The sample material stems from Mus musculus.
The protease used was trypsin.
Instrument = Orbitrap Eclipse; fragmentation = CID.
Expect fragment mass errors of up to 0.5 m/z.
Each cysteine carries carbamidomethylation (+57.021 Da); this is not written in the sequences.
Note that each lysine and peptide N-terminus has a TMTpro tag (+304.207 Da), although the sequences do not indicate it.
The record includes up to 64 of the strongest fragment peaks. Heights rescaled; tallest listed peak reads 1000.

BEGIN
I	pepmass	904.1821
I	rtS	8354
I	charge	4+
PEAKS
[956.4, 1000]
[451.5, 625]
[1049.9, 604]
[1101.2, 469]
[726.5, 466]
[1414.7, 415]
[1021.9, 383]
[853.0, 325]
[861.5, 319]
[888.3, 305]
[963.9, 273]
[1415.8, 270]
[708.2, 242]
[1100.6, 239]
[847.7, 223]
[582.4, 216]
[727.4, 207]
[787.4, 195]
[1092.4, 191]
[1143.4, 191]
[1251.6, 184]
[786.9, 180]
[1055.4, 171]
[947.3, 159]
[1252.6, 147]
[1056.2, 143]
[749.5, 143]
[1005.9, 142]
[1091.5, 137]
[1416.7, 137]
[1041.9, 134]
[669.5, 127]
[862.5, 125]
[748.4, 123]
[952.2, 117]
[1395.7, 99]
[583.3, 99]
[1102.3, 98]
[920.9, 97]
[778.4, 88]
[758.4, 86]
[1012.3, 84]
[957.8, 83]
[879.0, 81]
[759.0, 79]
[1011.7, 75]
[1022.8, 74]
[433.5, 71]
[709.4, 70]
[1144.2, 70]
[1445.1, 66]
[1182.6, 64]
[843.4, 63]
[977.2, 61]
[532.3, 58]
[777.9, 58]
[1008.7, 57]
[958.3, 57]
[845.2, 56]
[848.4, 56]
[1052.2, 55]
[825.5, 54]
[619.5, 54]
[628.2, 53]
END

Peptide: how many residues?
Its length is 25 residues.

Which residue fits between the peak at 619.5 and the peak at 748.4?
The gap is 128.9, which matches glutamate (E), residue mass 129.0.

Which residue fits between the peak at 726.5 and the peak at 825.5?
gap=99.0; residue=valine (V); residue mass=99.1

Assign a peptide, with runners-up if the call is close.
QWEICDDYPSLQAMGWFNNEVGSMK [almost certain, 99%]

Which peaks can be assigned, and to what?
451.5 [y1], 582.4 [y2], 583.3 [y2 M+1], 619.5 [b2], 669.5 [y3], 726.5 [y4], 727.4 [y4 M+1], 748.4 [b3], 758.4 [y10^2], 786.9 [y11^2], 825.5 [y5], 861.5 [b4], 862.5 [b4 M+1], 879.0 [y13-18^2], 888.3 [y13^2], 920.9 [b12^2], 952.2 [y14^2], 956.4 [b13^2], 1008.7 [y15^2], 1021.9 [b14^2], 1049.9 [b15^2], 1052.2 [y16^2], 1100.6 [y17^2], 1143.4 [b16^2], 1182.6 [y8], 1251.6 [b7], 1252.6 [b7 M+1], 1414.7 [b8], 1415.8 [b8 M+1]

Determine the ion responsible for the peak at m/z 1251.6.
Peak at m/z 1251.6, assigned b7: the first 7 residues (QWEICDD), charge 1+.

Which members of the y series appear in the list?
y1, y2, y3, y4, y5, y8, y10, y11, y13, y14, y15, y16 and y17.